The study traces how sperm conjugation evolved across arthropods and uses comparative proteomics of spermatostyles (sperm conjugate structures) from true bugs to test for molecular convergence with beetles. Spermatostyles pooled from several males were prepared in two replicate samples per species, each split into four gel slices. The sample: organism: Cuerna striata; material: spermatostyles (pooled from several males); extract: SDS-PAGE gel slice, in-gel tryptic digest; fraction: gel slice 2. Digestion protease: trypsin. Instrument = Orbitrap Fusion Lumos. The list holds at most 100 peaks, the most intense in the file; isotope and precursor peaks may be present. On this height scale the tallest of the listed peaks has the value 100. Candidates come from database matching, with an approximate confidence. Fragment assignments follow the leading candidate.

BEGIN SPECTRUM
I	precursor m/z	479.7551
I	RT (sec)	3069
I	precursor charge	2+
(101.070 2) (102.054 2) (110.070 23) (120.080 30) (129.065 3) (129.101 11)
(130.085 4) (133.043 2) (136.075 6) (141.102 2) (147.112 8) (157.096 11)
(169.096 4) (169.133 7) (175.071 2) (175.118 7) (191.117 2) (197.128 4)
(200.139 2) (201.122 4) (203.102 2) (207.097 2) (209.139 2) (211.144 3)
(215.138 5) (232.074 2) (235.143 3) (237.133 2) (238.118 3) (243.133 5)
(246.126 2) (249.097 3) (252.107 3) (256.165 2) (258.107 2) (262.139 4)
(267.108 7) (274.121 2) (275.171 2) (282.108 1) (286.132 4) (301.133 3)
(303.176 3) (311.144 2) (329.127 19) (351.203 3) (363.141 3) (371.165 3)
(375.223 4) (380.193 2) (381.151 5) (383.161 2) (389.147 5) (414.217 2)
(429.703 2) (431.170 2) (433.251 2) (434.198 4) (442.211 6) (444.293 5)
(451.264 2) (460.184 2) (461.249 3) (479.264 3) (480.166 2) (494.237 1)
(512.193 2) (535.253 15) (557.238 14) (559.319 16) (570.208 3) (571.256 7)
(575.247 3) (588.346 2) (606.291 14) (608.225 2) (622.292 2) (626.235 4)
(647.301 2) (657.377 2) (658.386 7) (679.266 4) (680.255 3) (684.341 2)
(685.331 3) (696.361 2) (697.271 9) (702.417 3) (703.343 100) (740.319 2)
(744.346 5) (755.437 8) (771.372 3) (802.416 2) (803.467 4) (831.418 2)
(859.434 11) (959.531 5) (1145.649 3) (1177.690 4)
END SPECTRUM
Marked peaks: 147.11 y1 +K, 262.14 y2 +D, 375.22 y3 +L, 535.25 y4 +C[+57.0215], 606.29 y5 +A, 703.34 y6 +P, 802.42 y7 +V, 859.43 y8 +G, 157.10 b2 +VG, 256.17 b3 +V, 130.09 y1-NH3, 685.33 y6-H2O, 129.10 a2, 329.13 int(PAC[+57.0215]), 389.15 int(C[+57.0215]LD), 442.21 int(PAC[+57.0215]L), 460.18 int(AC[+57.0215]LD), 557.24 int(PAC[+57.0215]LD), 133.04 Imm-C(cam)
Ranking:
#1 VGVPAC[+57.0215]LDK 99%
Calculated mass: 957.4954 Da
Explained intensity: 43%
Bond coverage: 8 of 8
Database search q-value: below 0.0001
Neutral mass: 957.496 Da
Residues whose order the peaks leave open: none